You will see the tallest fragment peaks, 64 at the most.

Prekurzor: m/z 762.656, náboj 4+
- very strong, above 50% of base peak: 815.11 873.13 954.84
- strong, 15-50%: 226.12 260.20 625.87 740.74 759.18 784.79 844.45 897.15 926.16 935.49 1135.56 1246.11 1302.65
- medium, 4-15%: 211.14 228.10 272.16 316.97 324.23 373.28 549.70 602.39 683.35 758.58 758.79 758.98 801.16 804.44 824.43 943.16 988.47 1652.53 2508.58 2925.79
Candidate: AISSASSPQSPGDALRRVFEC[+57.0215]ISSGIILK via the M+1 peak
How sure: tentative
Also possible: none
What each peak is:
260.20  y2 +LK
373.28  y3 +I
815.11  y22³⁺
873.13  y24³⁺ +SS
954.84  y27³⁺ +SSA
272.16  b3 +AIS
683.35  b8-H2O

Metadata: The material is from Homo sapiens. Sample conditions: strain: U2OS; treatment: hydroxyurea; time: 2 h; extract: His10-SUMO-2 conjugate purification (denaturing). The protease here was trypsin. MS2 fragmentation method: HCD.